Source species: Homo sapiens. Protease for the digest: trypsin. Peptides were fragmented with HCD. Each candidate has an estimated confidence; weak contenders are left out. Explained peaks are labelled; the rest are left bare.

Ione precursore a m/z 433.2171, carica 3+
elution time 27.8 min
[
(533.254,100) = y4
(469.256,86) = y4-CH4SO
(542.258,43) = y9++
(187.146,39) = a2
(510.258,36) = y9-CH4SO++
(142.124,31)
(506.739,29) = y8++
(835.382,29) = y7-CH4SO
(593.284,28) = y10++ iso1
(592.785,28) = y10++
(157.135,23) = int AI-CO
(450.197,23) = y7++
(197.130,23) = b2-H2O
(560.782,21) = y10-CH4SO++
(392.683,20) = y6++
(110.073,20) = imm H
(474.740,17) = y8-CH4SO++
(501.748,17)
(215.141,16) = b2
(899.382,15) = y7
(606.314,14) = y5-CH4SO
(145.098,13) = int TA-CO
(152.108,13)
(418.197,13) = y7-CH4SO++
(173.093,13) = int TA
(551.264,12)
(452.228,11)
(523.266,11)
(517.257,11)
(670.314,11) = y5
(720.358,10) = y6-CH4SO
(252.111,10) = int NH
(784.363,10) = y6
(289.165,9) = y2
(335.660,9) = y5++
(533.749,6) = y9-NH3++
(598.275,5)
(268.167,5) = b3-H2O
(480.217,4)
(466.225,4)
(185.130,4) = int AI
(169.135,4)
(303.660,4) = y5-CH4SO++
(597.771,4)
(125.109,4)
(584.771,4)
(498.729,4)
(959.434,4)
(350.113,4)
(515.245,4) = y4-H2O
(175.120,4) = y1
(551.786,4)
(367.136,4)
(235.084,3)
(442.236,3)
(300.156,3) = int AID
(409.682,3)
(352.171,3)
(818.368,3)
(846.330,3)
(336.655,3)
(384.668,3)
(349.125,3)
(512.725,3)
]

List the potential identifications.
LTAIDNHPM(ox)NR
Est. probability: 0.99
Lower-ranked matches: none in contention

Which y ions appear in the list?
y1, y2, y4, y5, y6, y7, y8, y9 and y10.

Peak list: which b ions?
b2.

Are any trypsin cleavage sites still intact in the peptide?
Count: 0.

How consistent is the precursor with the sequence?
Calculation gives m/z 433.2154, hence an error of +3.8 ppm.